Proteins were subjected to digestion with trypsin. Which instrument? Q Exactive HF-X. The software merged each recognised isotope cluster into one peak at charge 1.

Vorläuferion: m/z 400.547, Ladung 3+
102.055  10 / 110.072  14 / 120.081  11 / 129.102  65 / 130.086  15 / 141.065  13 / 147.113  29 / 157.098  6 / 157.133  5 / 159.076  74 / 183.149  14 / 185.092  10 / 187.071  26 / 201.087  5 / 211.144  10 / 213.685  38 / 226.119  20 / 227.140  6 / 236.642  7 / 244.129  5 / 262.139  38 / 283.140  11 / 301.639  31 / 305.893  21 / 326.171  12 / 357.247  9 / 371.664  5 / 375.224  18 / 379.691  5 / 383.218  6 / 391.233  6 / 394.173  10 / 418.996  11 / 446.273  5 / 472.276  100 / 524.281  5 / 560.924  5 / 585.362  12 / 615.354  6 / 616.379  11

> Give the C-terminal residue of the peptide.
Lysine, symbol K.

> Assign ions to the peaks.
y1 +K at 147.113, y2 +D at 262.139, y3 +L at 375.224, y4 +P at 472.276, y4^2 at 236.642, y5 +I at 585.362, b2 +DA at 187.071, y1-18 at 129.102, y1-17 at 130.086, y2-18 at 244.129, a2 at 159.076, internal-IP-28 at 183.149, internal-AE at 201.087, internal-IP at 211.144, internal-PLD at 326.171, imm(E) at 102.055

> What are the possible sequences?
DAEGNKIPLDK
Confidence: 99%

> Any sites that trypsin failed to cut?
missed=1; after K6.

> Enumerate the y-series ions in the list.
y1, y2, y3, y4 and y5.

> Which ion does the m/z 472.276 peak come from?
m/z 472.276 is labelled y4, which refers to the last 4 residues (PLDK), charge 1+.

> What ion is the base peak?
Identity of m/z 472.276: y4 - the last 4 residues (PLDK), charge 1+.